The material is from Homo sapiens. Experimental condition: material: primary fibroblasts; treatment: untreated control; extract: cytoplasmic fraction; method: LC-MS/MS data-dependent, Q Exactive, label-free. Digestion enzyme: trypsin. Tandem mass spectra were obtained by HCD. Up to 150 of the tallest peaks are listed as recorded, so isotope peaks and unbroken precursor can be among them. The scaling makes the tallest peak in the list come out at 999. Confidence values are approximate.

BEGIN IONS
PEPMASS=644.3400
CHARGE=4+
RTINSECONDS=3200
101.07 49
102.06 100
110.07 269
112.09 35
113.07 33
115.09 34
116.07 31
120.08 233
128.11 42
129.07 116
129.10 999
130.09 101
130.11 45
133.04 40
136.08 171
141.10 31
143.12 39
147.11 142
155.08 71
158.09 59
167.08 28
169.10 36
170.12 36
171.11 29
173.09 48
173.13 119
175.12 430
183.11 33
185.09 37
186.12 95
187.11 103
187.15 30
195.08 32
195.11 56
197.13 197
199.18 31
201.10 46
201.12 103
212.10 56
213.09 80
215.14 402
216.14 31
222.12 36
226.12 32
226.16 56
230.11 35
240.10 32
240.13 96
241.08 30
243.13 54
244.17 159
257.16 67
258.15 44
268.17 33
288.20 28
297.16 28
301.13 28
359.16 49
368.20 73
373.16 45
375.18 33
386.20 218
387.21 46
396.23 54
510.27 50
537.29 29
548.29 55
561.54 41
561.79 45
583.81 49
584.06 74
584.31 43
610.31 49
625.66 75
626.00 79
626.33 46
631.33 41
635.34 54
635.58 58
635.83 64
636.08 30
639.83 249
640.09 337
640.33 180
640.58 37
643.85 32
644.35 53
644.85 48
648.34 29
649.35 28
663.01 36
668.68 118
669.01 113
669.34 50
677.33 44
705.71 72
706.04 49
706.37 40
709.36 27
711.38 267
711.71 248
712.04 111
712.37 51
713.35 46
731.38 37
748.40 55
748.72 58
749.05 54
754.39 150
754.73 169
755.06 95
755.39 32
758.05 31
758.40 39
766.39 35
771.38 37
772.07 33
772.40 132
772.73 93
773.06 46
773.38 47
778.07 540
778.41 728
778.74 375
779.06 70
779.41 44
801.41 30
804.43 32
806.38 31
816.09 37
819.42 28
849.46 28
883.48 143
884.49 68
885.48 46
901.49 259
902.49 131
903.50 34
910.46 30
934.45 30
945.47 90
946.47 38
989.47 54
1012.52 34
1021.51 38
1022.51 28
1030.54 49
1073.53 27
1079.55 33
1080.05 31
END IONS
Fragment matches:
- y18^3+ 13C, 778.41
- y18^3+, 778.07
- y1, 175.12
- a2, 215.14
- y18^3+ 13C2, 778.74
- prec-17^4+, 640.09
- y16^3+, 711.38
- prec-18^4+, 639.83
- y16^3+ 13C, 711.71
- prec-17^4+ 13C, 640.33
- y17^3+ 13C, 754.73
- y17^3+, 754.39
- y15^3+, 668.68
- y15^3+ 13C, 669.01
- y16^3+ 13C2, 712.04
- a1, 102.06
- y17^3+ 13C2, 755.06
- y14^3+ 13C, 626.00
- y14^3+, 625.66
- y18^4+ 13C, 584.06
- y1-17, 158.09
- y4, 548.29
- b2, 243.13
- y16^3+ 13C3, 712.37
- y15^3+ 13C2, 669.34
- y9^2+, 610.31
- y18^4+, 583.81
- y14^3+ 13C2, 626.33
- y5, 677.33
- y18^4+ 13C2, 584.31
- y11^2+, 731.38
- prec-17^4+ 13C2, 640.58
- imm. R-17, 112.09
- y17^3+ 13C3, 755.39
- a2 13C, 216.14
- y6, 806.38
Peptide call: EIAEKEKERIEREKEELMER (90%)
Calculated mass: 2573.3119 Da
Error: +7.4 ppm
Explained intensity: 41%
Organism: Homo sapiens
Precursor neutral mass: 2573.331 Da